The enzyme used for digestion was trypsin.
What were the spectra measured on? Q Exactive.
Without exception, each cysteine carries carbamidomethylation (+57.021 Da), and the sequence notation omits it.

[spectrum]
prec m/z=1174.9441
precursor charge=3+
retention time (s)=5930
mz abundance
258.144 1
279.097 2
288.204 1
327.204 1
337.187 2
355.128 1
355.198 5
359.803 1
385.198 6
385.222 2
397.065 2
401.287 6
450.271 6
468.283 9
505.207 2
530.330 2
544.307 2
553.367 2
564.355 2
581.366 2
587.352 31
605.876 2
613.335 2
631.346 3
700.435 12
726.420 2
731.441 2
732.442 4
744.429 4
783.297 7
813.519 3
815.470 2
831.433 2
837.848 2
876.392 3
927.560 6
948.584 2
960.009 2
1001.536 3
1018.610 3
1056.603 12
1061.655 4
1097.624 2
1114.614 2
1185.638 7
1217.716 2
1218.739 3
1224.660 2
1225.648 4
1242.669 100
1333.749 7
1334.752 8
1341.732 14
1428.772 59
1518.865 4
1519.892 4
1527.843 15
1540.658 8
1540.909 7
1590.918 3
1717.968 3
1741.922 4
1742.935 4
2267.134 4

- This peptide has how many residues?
  It has 33 residues.

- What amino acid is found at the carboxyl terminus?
  Arginine, i.e. R.

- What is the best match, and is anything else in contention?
  ISGPILYAEGLSSCGLYDVVSVGEENLIGEIIR (prob. 99%)

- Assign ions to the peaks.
  1242.669 = y11, 1428.772 = y13, 587.352 = y5, 1527.843 = y14, 1341.732 = y12, 700.435 = y6, 1056.603 = y9, 468.283 = b5, 1185.638 = y10, 401.287 = y3, 450.271 = b5-H2O, 927.560 = y8, 355.198 = b4, 1742.935 = y16 isotope, 1225.648 = y11-NH3, 1741.922 = y16, 744.429 = b7, 1001.536 = b10, 813.519 = y7, 581.366 = b6, 1224.660 = y11-H2O, 337.187 = b4-H2O, 1114.614 = b11, 530.330 = y4, 815.470 = b8, 553.367 = a6, 726.420 = b7-H2O, 279.097 = internal YD, 327.204 = a4, 288.204 = y2, 258.144 = b3

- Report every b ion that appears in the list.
  b3, b4, b5, b6, b7, b8, b10 and b11.